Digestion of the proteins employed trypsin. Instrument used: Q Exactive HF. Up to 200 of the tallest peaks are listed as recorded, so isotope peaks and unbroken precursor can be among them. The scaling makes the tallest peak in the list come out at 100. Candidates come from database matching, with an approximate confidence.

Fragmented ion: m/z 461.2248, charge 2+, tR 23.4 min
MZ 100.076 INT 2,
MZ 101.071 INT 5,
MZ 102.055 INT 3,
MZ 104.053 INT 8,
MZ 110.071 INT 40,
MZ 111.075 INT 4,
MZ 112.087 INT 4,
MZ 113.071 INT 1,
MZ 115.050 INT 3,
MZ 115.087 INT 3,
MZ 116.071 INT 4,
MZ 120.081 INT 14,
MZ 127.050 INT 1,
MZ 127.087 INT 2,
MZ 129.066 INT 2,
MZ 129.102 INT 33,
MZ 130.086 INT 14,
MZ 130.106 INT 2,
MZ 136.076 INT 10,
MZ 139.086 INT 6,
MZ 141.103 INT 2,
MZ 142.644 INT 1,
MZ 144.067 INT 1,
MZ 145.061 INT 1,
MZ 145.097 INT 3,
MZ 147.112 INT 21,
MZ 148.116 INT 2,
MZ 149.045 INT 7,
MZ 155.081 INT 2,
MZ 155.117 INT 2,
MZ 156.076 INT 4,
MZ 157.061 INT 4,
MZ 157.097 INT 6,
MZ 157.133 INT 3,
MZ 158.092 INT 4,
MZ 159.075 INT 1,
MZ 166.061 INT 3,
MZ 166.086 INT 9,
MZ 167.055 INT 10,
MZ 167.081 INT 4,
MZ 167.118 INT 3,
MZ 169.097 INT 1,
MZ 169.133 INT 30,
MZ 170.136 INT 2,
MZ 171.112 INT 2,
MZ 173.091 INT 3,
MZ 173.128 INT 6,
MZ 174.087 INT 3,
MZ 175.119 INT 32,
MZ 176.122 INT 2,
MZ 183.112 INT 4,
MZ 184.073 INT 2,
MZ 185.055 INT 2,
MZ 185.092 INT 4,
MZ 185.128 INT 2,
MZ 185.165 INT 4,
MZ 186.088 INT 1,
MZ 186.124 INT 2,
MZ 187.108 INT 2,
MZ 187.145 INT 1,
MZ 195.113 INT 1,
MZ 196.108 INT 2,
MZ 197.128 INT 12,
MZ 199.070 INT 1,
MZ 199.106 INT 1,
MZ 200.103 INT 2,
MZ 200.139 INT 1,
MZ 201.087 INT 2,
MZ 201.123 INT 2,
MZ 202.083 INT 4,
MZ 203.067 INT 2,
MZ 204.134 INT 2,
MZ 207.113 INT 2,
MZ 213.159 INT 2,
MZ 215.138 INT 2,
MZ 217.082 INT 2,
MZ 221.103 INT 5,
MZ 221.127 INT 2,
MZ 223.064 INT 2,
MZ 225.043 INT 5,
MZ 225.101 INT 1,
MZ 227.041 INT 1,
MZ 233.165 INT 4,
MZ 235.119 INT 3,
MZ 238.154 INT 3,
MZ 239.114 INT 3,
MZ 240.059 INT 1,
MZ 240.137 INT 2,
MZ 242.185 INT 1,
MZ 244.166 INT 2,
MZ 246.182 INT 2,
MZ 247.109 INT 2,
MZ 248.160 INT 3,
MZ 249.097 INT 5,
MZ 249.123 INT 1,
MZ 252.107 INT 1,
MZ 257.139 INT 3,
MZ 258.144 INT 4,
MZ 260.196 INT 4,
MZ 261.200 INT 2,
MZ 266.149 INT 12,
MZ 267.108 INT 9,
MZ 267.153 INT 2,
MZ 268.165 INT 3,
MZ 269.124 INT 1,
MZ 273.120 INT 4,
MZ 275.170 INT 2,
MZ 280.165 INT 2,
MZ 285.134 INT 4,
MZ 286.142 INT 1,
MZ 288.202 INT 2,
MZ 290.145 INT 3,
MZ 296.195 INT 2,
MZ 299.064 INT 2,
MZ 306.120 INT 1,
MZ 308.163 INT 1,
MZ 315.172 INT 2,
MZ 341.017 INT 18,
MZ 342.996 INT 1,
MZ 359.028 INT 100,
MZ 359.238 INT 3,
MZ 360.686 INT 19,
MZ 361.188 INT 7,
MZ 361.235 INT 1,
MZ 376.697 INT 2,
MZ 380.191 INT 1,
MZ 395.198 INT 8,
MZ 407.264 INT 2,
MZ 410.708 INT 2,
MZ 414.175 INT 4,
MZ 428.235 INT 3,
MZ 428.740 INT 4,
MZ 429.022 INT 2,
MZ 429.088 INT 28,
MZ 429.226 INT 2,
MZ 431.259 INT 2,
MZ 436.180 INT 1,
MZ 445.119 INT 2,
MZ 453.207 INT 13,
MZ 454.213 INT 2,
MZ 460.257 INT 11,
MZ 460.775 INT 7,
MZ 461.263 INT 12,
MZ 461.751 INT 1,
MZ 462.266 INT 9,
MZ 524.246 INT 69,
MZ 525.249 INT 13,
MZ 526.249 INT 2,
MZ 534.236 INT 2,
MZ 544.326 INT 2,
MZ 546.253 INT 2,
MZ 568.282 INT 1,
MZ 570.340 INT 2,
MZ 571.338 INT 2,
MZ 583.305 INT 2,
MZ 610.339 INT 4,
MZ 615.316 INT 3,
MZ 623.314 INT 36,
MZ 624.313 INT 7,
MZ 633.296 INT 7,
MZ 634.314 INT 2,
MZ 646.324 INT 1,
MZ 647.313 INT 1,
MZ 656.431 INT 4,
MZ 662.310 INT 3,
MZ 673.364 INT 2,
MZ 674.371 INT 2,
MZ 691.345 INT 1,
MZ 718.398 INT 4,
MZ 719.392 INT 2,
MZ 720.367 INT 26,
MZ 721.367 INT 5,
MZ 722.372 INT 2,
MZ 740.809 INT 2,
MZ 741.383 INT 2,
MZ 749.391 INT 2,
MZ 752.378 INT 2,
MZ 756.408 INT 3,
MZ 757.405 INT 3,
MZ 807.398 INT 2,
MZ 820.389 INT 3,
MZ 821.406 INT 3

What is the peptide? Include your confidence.
GGSPVAYDR - 0.99

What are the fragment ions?
524.246 is y4, 623.314 is y5, 175.119 is y1, 720.367 is y6, 360.686 is y6^2, 525.249 is y4+i, 453.207 is y3, 136.076 is immonium Y, 395.198 is y7-18^2, 361.188 is y6^2+i, 624.313 is y5+i, 721.367 is y6+i, 158.092 is y1-17, 202.083 is b3, 273.120 is y2-17, 112.087 is immonium R-17, 290.145 is y2, 115.050 is b2, 174.087 is a3, 268.165 is internal-PVA, 807.398 is y7, 176.122 is y1+i, 546.253 is internal-PVAYD, 526.249 is y4+2i, 184.073 is b3-18, 454.213 is y3+i, 722.372 is y6+2i, 436.180 is y3-17, 380.191 is b5-18

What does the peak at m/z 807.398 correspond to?
The signal at m/z 807.398 corresponds to y7, namely the last 7 residues (SPVAYDR), charge 1+.